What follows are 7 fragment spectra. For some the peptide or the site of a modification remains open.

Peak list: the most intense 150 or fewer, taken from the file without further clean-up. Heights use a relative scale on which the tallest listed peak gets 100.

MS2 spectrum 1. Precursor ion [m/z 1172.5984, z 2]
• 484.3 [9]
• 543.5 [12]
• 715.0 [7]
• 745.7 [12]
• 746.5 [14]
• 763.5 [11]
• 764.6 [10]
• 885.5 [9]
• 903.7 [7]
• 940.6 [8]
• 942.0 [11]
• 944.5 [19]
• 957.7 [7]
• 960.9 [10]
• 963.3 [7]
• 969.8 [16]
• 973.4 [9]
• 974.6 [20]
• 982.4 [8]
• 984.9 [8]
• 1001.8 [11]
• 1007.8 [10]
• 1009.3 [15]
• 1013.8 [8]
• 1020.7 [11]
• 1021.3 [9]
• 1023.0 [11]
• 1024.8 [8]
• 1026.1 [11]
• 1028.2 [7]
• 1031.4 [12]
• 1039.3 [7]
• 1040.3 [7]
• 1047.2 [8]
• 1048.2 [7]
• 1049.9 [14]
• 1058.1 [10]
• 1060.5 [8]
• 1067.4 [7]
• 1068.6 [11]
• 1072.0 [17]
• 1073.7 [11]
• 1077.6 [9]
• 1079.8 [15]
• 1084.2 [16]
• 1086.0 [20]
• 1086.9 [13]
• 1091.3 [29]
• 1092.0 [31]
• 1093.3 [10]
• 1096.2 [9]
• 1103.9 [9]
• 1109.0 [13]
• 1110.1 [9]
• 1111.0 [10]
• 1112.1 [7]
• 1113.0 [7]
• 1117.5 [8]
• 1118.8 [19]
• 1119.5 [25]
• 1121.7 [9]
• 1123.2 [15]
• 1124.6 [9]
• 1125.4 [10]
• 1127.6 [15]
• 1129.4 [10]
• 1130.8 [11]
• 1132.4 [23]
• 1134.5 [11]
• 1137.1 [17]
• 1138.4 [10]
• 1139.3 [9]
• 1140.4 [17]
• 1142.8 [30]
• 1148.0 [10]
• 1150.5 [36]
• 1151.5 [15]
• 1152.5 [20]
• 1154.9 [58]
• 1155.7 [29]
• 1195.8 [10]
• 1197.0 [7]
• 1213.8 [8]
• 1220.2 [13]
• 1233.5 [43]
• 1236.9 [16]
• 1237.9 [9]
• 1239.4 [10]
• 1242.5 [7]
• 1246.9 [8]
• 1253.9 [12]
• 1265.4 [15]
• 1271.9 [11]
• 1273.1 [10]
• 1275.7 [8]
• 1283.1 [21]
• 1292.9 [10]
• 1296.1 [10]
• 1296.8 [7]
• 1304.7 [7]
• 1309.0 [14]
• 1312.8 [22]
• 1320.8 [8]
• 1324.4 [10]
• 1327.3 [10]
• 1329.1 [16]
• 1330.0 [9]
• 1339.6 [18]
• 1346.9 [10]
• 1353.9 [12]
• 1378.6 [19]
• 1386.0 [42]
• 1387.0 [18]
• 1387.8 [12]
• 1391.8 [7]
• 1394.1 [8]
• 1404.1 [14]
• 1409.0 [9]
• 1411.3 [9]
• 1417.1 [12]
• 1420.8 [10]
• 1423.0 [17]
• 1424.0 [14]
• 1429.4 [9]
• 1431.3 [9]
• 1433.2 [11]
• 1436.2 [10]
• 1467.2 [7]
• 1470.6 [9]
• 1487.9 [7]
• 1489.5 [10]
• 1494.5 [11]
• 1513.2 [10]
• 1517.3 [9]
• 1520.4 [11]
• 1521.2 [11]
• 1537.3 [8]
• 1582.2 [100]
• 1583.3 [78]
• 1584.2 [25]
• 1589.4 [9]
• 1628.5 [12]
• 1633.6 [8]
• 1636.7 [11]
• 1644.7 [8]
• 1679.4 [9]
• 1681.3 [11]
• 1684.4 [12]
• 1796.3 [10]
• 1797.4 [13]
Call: no confident match

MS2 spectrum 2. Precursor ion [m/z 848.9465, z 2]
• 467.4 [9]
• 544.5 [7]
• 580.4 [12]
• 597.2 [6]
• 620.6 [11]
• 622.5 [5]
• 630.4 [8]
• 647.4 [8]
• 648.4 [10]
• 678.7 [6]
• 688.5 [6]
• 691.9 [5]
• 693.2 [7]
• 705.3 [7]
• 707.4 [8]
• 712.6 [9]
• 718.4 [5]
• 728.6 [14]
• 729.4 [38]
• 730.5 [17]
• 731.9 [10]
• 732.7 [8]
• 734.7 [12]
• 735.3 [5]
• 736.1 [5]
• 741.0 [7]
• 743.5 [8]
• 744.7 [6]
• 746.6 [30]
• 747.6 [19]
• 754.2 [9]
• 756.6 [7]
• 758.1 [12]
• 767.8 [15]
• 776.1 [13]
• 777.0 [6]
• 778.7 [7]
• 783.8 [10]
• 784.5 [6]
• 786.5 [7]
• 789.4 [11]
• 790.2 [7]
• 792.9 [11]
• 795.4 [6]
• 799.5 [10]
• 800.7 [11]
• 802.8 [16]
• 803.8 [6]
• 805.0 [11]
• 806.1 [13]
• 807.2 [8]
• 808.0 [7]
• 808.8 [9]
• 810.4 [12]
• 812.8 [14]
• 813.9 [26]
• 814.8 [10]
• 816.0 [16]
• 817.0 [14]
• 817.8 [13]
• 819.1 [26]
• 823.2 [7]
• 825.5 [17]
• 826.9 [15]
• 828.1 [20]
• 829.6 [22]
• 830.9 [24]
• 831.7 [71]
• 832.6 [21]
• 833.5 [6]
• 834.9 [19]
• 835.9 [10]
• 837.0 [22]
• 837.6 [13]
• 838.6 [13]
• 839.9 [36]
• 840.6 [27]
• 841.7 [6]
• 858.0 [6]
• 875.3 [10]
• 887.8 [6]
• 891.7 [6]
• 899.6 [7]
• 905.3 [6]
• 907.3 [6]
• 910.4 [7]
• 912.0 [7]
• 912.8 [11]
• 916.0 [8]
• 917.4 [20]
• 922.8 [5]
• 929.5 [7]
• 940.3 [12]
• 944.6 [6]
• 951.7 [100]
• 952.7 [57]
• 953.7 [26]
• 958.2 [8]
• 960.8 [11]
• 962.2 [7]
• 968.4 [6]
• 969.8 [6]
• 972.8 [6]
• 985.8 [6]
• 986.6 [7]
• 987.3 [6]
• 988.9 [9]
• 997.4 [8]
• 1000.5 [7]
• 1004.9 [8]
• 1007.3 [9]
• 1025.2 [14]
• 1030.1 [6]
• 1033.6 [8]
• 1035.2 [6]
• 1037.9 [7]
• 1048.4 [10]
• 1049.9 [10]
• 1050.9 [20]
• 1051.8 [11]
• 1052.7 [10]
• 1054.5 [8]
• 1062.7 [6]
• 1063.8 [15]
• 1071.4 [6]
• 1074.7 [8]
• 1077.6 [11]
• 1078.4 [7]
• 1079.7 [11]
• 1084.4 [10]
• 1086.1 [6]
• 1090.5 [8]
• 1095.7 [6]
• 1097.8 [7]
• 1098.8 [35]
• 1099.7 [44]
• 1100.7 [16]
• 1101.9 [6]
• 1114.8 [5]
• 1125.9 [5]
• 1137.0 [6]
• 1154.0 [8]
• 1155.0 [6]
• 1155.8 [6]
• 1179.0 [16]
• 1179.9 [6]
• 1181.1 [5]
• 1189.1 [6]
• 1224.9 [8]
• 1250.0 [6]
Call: AYVNAQVPAYGFLQR
P(correct): 40%
Other possibilities: none close
Interpreted peaks: 620.6 is y5, 630.4 is b6-NH3, 647.4 is b6, 728.6 is b7-H2O, 729.4 is b7-NH3, 730.5 is b7-NH3 isotope, 746.6 is b7, 747.6 is b7 isotope, 839.9 is precursor-H2O++, 951.7 is y8, 952.7 is y8 isotope, 1050.9 is y9, 1051.8 is y9 isotope, 1077.6 is b10, 1078.4 is b10 isotope, 1179.0 is y10, 1179.9 is y10 isotope

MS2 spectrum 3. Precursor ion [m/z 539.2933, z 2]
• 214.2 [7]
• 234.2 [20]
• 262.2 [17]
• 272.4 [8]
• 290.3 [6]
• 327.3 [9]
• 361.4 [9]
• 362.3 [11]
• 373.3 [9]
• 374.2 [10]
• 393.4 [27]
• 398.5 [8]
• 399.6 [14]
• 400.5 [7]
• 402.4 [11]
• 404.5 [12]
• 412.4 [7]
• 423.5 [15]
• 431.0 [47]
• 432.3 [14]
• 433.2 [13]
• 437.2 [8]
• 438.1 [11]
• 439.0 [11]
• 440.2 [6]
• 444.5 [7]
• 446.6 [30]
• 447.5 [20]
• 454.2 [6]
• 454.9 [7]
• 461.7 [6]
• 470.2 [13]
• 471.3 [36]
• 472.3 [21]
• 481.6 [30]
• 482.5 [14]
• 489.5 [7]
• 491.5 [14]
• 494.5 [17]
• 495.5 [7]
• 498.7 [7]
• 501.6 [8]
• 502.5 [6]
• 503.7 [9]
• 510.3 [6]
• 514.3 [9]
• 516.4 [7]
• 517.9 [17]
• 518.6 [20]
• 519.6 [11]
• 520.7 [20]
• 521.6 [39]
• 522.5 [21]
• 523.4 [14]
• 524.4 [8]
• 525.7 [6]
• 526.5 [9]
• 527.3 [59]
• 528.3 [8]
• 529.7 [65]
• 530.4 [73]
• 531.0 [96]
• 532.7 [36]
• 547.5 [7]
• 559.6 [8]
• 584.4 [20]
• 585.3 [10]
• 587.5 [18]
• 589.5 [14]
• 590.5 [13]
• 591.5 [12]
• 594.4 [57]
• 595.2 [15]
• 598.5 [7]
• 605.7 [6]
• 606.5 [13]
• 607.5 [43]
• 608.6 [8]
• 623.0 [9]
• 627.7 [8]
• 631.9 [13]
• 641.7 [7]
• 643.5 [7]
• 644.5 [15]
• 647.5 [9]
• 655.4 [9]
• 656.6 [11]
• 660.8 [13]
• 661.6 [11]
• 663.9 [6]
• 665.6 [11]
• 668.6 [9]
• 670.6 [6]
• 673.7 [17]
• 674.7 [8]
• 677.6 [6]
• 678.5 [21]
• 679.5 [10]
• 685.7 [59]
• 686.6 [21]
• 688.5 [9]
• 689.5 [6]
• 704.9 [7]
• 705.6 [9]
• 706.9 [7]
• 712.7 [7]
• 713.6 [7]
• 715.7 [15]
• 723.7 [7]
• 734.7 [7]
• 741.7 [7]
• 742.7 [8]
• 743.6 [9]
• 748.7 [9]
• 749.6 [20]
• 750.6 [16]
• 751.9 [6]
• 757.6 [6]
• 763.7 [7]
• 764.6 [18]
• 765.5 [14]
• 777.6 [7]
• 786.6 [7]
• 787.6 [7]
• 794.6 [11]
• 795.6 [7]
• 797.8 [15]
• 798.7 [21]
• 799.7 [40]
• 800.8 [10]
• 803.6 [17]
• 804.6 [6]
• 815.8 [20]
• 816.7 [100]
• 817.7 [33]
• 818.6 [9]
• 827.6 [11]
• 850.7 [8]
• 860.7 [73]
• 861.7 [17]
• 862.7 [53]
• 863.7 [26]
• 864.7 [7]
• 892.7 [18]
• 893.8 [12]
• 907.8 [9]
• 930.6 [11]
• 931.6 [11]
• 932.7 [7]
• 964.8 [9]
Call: unassigned

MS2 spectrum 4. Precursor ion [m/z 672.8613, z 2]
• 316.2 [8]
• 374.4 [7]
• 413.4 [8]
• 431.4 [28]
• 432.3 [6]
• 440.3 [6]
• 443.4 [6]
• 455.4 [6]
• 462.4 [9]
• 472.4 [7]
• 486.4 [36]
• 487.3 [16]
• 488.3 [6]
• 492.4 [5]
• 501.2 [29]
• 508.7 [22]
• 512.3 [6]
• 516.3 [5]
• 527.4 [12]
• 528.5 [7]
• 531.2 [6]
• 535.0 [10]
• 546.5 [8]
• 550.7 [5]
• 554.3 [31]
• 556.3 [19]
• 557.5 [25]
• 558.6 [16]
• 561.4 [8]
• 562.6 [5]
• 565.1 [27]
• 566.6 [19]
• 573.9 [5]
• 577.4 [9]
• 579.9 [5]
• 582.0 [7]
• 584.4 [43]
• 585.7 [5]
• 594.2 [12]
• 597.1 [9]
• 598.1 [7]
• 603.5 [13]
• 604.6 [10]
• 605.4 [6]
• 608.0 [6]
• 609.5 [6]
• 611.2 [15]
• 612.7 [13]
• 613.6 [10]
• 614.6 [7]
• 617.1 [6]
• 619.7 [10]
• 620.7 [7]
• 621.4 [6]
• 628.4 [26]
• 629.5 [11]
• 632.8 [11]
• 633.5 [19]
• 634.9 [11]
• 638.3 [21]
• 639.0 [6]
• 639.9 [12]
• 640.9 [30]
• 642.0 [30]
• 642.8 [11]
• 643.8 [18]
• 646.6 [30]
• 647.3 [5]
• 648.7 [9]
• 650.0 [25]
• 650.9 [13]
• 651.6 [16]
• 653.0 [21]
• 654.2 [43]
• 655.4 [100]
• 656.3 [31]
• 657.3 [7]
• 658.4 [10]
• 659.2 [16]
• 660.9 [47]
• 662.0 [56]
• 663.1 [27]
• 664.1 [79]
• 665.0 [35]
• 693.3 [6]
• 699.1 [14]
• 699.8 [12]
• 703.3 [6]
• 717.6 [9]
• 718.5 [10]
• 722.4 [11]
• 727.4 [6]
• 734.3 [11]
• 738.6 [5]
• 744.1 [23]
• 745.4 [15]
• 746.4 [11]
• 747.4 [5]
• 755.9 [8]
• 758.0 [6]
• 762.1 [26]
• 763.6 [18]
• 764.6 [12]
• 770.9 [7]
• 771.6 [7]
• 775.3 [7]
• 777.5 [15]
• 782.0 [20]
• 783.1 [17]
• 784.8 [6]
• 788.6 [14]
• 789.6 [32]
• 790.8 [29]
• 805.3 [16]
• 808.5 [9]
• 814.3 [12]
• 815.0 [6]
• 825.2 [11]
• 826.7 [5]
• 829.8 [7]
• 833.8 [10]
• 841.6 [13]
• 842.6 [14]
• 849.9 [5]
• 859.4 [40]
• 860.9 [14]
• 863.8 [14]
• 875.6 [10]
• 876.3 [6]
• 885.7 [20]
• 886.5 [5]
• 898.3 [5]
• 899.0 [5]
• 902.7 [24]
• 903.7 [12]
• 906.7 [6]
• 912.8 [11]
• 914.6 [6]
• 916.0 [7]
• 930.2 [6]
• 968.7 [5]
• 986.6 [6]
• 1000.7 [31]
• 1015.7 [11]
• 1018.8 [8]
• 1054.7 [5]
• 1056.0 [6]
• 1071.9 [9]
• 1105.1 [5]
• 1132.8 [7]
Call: unassigned

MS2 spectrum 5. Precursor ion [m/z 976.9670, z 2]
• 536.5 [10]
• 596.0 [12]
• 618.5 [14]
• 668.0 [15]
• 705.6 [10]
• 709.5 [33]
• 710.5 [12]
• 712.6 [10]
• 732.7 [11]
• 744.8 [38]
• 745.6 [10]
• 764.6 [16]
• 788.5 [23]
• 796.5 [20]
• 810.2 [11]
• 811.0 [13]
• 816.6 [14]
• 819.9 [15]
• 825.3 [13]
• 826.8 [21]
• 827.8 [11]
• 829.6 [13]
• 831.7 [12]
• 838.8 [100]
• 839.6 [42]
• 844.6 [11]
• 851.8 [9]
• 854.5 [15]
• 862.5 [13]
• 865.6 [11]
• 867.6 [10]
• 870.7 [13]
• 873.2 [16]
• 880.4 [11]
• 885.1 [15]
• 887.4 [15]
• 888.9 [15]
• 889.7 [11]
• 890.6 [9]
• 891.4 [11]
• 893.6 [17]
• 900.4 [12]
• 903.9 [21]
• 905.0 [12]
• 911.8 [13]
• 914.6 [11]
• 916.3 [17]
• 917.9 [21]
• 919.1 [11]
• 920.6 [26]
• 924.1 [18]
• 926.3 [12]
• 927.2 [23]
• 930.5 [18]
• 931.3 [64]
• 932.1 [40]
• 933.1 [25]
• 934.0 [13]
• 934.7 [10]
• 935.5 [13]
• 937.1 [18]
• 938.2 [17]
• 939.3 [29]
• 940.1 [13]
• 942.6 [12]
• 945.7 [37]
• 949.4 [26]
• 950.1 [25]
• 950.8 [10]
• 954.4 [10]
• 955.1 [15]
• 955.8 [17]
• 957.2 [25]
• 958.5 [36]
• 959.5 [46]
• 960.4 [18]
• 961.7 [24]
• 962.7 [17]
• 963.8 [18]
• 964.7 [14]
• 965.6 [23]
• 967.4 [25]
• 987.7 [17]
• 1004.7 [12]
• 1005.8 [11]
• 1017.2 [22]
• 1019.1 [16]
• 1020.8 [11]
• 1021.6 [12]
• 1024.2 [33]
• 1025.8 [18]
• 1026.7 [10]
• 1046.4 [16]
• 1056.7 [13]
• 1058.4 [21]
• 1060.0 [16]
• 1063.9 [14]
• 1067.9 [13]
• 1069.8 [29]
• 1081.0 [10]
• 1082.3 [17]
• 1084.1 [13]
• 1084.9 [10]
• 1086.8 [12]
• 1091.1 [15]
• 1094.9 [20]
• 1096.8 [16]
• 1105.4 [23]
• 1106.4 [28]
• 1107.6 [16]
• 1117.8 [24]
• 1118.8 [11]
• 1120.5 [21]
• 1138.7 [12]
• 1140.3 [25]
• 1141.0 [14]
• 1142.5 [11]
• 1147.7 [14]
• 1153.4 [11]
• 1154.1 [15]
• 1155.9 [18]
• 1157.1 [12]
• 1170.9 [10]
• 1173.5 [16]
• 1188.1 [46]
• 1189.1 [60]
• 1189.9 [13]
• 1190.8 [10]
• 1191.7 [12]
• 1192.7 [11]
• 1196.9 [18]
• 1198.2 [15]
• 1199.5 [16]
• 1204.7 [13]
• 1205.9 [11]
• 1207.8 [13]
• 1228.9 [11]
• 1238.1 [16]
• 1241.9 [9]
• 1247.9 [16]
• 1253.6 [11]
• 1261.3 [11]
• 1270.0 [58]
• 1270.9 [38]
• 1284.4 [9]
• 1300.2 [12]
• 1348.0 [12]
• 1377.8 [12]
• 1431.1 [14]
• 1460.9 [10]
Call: no reliable match

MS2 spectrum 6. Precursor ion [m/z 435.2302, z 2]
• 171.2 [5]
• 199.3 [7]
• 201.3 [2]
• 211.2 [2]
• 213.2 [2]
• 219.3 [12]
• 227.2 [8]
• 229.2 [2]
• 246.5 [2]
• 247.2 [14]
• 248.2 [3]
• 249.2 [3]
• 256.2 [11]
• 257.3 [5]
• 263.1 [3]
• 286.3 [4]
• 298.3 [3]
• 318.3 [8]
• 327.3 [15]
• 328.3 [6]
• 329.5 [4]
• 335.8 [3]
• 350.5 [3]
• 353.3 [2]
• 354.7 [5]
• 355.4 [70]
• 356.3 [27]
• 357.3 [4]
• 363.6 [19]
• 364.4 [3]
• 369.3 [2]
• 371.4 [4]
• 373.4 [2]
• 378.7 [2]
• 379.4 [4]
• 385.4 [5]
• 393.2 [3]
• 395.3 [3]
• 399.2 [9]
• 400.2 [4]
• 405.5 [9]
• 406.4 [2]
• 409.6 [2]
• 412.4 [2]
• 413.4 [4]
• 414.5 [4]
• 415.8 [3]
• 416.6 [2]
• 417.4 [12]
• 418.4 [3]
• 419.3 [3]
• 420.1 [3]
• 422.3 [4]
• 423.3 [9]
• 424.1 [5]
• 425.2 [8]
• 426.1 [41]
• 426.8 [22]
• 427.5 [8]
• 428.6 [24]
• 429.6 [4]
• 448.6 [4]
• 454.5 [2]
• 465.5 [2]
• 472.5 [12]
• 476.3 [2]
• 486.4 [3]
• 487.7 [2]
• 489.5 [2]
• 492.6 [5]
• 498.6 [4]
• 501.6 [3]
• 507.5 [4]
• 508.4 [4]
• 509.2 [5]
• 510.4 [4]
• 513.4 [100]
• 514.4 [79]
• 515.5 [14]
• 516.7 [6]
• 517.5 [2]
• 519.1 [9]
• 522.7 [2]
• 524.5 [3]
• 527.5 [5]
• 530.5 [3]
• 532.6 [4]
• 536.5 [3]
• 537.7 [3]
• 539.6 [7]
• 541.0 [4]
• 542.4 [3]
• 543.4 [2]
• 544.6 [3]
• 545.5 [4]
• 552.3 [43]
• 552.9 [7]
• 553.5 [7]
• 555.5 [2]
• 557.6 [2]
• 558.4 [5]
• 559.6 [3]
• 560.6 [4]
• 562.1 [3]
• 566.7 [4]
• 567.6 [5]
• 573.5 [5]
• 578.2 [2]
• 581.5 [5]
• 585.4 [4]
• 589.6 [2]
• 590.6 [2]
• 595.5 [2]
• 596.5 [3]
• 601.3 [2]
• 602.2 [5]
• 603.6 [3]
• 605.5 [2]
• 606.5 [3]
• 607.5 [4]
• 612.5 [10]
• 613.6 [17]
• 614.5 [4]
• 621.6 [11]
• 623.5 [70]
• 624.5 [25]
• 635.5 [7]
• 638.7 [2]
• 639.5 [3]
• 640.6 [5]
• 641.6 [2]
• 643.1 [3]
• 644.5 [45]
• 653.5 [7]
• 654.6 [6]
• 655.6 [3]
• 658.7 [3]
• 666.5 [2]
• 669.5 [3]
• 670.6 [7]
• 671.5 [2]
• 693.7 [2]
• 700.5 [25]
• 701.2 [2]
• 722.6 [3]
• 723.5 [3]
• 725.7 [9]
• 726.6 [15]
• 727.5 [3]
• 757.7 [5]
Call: none found

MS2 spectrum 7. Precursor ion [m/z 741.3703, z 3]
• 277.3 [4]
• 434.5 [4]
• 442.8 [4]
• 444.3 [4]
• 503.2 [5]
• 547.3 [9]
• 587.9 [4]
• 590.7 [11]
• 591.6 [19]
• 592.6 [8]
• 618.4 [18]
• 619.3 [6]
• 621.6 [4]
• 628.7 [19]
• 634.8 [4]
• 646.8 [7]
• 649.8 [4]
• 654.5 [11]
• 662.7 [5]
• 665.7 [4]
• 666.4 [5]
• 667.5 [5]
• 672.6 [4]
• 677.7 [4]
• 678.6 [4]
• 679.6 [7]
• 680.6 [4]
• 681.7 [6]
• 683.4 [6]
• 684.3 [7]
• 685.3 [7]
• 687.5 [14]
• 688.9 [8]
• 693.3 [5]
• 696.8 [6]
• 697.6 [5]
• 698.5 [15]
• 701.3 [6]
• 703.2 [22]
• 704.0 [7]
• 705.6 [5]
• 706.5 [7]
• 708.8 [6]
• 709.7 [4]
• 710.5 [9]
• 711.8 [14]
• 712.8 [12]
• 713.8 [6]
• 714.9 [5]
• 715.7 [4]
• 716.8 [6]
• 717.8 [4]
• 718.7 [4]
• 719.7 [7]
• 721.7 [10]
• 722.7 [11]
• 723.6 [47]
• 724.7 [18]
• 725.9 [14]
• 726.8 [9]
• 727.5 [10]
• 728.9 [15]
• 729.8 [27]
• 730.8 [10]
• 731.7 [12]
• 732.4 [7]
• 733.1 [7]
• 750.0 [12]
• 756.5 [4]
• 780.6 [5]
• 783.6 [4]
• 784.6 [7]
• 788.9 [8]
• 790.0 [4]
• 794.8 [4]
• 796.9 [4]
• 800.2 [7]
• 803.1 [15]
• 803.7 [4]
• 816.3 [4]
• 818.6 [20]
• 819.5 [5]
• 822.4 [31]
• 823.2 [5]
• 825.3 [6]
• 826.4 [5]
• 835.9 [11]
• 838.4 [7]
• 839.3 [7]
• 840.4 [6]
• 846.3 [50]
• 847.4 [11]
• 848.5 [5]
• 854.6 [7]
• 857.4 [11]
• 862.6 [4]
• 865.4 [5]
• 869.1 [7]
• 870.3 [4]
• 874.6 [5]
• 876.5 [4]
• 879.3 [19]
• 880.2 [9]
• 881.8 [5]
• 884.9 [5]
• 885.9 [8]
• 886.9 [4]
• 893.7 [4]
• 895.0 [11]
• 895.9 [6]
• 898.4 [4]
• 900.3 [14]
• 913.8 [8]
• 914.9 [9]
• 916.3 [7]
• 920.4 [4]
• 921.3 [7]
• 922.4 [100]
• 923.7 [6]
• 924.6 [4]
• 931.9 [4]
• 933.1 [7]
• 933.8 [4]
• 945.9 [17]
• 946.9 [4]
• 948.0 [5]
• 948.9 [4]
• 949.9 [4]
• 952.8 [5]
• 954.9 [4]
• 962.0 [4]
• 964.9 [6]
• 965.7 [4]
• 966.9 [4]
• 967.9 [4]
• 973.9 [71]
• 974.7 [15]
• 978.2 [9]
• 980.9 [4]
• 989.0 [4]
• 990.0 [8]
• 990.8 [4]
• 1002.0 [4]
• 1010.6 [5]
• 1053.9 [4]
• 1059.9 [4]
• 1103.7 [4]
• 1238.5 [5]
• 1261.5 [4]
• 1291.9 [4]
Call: LYFEARPLEDGLAEAIDDGK
P(correct): 45%
Other possibilities: none close
Interpreted peaks: 547.3 is y5, 618.4 is y6, 619.3 is y6 isotope, 703.2 is b12++, 721.7 is y14++, 803.1 is b14++, 818.6 is y8, 819.5 is y8 isotope, 895.0 is b16++, 900.3 is y17++, 973.9 is y18++

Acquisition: The sample originates from Selaginella moellendorffii. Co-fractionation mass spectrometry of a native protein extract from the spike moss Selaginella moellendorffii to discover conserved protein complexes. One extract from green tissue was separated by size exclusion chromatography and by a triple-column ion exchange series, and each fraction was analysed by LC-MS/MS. Proteins were subjected to digestion with trypsin. Acquired on Orbitrap Fusion Lumos. The fragment scans are low resolution (about ±0.5 m/z).